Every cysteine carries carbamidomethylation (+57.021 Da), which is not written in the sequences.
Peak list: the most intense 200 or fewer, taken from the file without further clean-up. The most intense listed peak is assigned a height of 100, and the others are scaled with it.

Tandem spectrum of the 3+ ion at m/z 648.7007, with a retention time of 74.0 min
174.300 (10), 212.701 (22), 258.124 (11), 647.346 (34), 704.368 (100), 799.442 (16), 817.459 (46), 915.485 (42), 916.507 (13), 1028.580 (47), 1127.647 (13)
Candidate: ERQISTTVLVIGTGGSGLR
Est. probability: 60%
Neutral mass: 1943.080 Da
Matched peaks:
  704.368 y8
  799.442 y9-18
  817.459 y9
  915.485 b8
  916.507 y10
  1028.580 b9
  1127.647 b10

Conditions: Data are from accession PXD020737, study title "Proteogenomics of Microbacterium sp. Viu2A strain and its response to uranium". Taxon: Microbacterium sp. Protein cleavage by trypsin. Instrument of acquisition: Q Exactive HF.